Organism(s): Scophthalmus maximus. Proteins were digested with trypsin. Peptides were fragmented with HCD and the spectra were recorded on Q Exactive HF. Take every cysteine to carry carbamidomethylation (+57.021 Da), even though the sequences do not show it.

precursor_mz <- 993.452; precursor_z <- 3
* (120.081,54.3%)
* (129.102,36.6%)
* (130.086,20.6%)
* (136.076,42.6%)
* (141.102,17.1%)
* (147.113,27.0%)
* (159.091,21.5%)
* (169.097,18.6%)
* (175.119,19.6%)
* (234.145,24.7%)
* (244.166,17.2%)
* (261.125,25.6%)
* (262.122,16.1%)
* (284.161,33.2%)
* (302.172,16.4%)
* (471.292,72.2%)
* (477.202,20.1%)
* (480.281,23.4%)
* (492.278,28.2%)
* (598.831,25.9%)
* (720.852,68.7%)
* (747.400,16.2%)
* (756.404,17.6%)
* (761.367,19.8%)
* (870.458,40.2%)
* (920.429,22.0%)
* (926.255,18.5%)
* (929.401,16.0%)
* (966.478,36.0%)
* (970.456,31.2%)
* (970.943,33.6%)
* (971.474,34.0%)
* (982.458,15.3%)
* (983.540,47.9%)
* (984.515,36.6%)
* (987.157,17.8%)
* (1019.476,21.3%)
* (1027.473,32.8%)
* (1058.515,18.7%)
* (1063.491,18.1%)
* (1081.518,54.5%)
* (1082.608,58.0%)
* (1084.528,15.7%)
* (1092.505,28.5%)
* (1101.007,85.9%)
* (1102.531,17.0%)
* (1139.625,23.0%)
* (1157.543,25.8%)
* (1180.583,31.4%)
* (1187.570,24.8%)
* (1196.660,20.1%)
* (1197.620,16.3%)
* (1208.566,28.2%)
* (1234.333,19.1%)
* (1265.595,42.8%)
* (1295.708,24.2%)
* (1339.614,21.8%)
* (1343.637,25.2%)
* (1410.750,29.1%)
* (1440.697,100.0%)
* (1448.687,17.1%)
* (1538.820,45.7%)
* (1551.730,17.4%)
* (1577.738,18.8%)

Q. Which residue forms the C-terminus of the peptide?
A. K = lysine.

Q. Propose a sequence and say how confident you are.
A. STLM[Oxidation]DTLFNTNFENFESSHFEPQVK
Conf.: near certain

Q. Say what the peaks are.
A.
120.08,imm F
129.10,y1-18
130.09,y1-17
147.11,y1
284.16,b3-18
302.17,b3
471.29,y4
477.20,int TLM[Oxidation]D
747.40,y6
970.46,y16^2+
1027.47,y17^2+
1058.52,y9
1092.51,y18-17^2+
1101.01,y18^2+
1157.54,y19^2+
1187.57,y10
1265.60,y21^2+
1448.69,y12
1577.74,y13
Further peaks fit a co-eluting peptide: RGPAGLGFNIVGGVDQPYVDNDSGIFVSK [z=3] - y2 234.15, y4 480.28, b9 870.46, b10 983.54, y10 1081.52, b11 1082.61, y11 1180.58, b13 1196.66, b15 1410.75, y13 1440.70, b16 1538.82